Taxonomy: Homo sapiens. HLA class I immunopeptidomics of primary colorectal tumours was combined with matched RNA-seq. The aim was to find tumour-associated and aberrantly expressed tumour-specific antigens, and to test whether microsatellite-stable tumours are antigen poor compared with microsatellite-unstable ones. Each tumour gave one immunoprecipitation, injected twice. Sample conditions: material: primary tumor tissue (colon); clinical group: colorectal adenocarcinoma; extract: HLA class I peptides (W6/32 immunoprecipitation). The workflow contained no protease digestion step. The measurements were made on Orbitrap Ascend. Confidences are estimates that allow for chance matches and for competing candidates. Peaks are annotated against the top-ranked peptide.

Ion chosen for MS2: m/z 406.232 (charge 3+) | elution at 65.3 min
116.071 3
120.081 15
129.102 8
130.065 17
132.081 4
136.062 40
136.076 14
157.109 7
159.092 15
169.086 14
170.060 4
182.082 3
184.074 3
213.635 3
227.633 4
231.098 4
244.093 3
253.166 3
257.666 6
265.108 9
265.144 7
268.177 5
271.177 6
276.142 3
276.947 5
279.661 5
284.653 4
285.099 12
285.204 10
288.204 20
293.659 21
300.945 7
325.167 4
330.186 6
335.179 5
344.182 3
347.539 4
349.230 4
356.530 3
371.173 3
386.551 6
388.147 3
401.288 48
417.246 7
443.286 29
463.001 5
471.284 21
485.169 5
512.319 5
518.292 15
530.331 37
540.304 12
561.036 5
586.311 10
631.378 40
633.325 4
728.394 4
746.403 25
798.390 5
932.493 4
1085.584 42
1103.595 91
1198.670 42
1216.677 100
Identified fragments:
mz,ion
288.204,y2
401.288,y3
530.331,y4
631.378,y5
746.403,y6
932.493,y7
285.204,b2
471.284,b3
586.311,b4
293.659,b4²⁺
344.182,b5²⁺
1085.584,b8
271.177,y2-NH3
512.319,y4-H2O
728.394,y6-H2O
268.177,b2-NH3
227.633,b3-NH3²⁺
284.653,b4-H2O²⁺
335.179,b5-H2O²⁺
798.390,b6-H2O
443.286,a3
1216.677,p
231.098,TE internal
159.092,imm W
Possible sequences:
- RKWDTEIRL (very high, 99%)
Modifications: none
Formula: C54H89N17O15
Intensity explained: 53%
Cleavages seen: 7 of 8
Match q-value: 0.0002
Protein: Phosphatidylinositol 4-phosphate 3-kinase C2 domain-containing subunit alpha (PIK3C2A, O00443)
Protein's organism: Homo sapiens
Precursor neutral mass: 1215.674 Da
Order taken from the database: R1-K2